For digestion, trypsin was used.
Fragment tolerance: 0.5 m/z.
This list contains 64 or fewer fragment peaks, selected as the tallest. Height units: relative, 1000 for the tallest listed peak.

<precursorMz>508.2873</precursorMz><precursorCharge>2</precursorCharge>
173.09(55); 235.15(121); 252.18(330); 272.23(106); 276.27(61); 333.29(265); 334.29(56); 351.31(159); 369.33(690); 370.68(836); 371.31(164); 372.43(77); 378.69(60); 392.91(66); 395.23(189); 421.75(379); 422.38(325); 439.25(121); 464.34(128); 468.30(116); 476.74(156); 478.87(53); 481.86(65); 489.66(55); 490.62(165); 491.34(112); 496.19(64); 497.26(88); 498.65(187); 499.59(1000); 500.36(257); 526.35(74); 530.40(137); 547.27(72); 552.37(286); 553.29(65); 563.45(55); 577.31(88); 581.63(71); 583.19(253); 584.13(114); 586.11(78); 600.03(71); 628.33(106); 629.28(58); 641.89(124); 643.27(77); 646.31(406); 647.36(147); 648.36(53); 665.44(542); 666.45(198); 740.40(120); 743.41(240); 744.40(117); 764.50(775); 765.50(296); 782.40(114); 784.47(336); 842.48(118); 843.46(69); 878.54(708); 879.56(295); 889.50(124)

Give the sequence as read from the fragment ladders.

Since the precursor at m/z 508.2873 has charge 2+, its neutral mass is 1014.560 Da.

The y ladder begins at 19.018 (water plus a proton) and is read from the C-terminus:
y2 276.27: +257.25 = a gap consistent with A + W, or C(+57.02) + P, or E + K/Q, or R + T
y3 439.25: +162.98 = Y
y4 552.37: +113.12 = L/I
y5 665.44: +113.07 = L/I
y6 764.50: +99.06 = V
y7 878.54: +114.04 = N
From the last y ion up to MH+: 137.03 = H

From a start of one proton (1.007), the b ions read from the N-terminal end:
b2 252.18: +251.17 = a gap consistent with H + N
b3 351.31: +99.13 = V
b4 464.34: +113.03 = L/I
b5 577.31: +112.97 = L/I
b6 740.40: +163.09 = Y
Delta (MH+ - H2O - last b): 257.16 = a gap consistent with A + W, or C(+57.02) + P, or E + K/Q, or R + T

From these steps alone: HNVLLY[257.25]. L = Leu or Ile.

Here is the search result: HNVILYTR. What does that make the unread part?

257.25 Da is TR, whose residues add up to 257.149.
Whole peptide: calculated 1014.561 Da, measured 1014.560.

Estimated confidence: 99%
Peak labels:
b2-NH3	235.15
b2	252.18
y2	276.27
b3-H2O or y5(2+)	333.29
b3	351.31
b6(2+)	370.68
y3	439.25
b4	464.34
p-H2O(2+)	499.59
y4	552.37
y4 13C	553.29
b5	577.31
y5	665.44
y5 13C	666.45
b6	740.40
y6	764.50
y6 13C	765.50
y7	878.54
y7 13C	879.56